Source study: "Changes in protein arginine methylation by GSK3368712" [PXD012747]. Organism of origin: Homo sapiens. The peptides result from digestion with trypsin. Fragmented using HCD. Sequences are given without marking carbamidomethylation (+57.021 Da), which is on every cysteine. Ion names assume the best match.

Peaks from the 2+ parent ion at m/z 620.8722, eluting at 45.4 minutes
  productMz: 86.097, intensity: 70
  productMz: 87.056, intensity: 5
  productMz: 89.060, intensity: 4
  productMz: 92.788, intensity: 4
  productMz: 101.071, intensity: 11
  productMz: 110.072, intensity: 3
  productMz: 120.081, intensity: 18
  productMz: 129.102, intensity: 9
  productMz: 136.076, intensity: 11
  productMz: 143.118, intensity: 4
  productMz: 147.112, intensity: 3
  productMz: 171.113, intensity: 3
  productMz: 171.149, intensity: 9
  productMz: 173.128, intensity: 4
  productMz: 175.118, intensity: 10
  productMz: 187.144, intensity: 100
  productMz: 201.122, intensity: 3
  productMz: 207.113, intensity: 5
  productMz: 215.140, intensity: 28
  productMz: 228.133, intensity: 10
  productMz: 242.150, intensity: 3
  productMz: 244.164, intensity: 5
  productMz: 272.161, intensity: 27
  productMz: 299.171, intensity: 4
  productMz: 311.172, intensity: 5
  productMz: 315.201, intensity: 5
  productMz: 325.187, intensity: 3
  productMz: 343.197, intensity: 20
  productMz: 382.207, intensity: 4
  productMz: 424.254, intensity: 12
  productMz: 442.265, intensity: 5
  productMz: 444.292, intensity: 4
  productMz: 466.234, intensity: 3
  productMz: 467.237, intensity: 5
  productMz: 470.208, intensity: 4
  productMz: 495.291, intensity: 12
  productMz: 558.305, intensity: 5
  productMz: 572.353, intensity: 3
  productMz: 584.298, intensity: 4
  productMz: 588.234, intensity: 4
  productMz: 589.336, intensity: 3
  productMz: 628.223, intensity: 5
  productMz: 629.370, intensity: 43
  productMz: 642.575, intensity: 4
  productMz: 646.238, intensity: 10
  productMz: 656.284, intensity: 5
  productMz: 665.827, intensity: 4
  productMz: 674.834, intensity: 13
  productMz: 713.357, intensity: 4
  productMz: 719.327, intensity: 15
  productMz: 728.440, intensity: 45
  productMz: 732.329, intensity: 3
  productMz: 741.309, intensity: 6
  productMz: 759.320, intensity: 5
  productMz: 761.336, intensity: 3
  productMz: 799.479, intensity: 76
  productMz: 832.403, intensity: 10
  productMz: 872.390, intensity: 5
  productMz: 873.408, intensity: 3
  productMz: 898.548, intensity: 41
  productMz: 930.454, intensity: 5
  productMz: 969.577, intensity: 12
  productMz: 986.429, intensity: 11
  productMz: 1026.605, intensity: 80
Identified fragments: imm L/I (86.097), imm Q (101.071), IG-28 internal (143.118), IG internal (171.113), y1 (175.118), a2 (187.144), b2 (215.140), GAV internal (228.133), QL internal (242.150), a3 (244.164), b3 (272.161), GQL internal (299.171), a4 (315.201), b4-18 (325.187), b4 (343.197), b5-18 (424.254), b5 (442.265), y4 (444.292), b6-18 (495.291), y5 (572.353), y6 (629.370), y7 (728.440), y8 (799.479), y9 (898.548), y10 (969.577), y11 (1026.605)
First choice: TIGAVAVGQLGVR
Posterior probability: 0.99
Competing matches: none
Elemental formula: C54H97N17O16
Theoretical neutral mass: 1239.7299 Da
Mass error: -0.1 ppm
Organism: Homo sapiens